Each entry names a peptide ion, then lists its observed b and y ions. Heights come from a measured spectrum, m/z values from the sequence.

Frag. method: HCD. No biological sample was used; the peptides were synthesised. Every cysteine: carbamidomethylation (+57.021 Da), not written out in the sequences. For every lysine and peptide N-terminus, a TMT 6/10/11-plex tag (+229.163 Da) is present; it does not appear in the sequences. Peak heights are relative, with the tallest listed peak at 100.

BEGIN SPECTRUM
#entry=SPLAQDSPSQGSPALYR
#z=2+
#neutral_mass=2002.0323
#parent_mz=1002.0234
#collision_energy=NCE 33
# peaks
175.119,27 <y1>
317.202,76 <b1>
338.182,8 <y2>
414.255,4 <b2>
451.266,5 <y3>
522.303,2 <y4>
527.339,34 <b3>
598.376,28 <b4>
619.356,24 <y5>
706.388,7 <y6>
726.435,15 <b5>
763.410,16 <y7>
841.462,50 <b6>
843.926,3 <y16++>
891.468,7 <y8>
928.494,22 <b7>
978.500,7 <y9>
1075.553,38 <y10>
1112.578,4 <b9>
1162.585,100 <y11>
1240.637,3 <b10>
1277.612,21 <y12>
1297.659,3 <b11>
1384.691,5 <b12>
1405.671,14 <y13>
1476.708,17 <y14>
1552.781,1 <b14>
1589.792,4 <y15>
1686.845,25 <y16>
1828.928,3 <b16>
END SPECTRUM

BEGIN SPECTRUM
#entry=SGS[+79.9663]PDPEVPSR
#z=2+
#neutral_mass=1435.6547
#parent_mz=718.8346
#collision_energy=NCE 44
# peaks
175.119,28 <y1>
262.151,3 <y2>
317.202,15 <b1>
359.204,25 <y3>
374.224,15 <b2>
458.272,42 <y4>
587.315,1 <y5>
684.367,100 <y6>
753.302,5 <b5>
896.447,3 <y8>
END SPECTRUM

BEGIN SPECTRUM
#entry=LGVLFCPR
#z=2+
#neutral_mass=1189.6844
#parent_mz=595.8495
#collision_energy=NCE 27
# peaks
175.119,19 <y1>
272.172,27 <y2>
343.254,100 <b1>
400.276,15 <b2>
432.202,10 <y3>
499.344,38 <b3>
579.271,18 <y4>
612.428,56 <b4>
692.355,23 <y5>
759.497,43 <b5>
848.445,74 <y7>
919.527,52 <b6>
END SPECTRUM

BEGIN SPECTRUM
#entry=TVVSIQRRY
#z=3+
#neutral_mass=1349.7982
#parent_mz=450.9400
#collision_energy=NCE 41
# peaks
182.081,2 <y1>
311.675,1 <y4++>
331.218,69 <b1>
338.182,9 <y2>
411.733,1 <y6++>
430.286,100 <b2>
461.267,2 <y7++>
507.319,4 <b7++>
510.801,2 <y8++>
529.355,41 <b3>
616.387,30 <b4>
822.458,3 <y6>
857.529,4 <b6>
921.526,2 <y7>
END SPECTRUM

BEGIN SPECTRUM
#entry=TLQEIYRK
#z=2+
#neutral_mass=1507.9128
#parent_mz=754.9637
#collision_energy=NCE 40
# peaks
331.218,76 <b1>
376.276,100 <y1>
404.766,10 <y4++>
444.302,34 <b2>
532.377,10 <y2>
567.329,5 <b7++>
572.361,42 <b3>
695.440,12 <y3>
701.403,91 <b4>
808.524,24 <y4>
814.487,44 <b5>
937.567,15 <y5>
977.551,25 <b6>
1065.625,22 <y6>
1133.652,14 <b7>
1178.709,28 <y7>
END SPECTRUM

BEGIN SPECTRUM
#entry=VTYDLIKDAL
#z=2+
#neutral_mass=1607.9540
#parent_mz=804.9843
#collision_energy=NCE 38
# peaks
329.239,70 <b1>
430.286,23 <b2>
593.350,13 <b3>
646.405,20 <b7++>
675.424,39 <y4>
703.918,100 <b8++>
708.377,87 <b4>
739.437,18 <b9++>
788.508,18 <y5>
821.461,34 <b5>
901.592,39 <y6>
934.545,24 <b6>
1016.619,11 <y7>
1179.682,11 <y8>
1280.730,28 <y9>
END SPECTRUM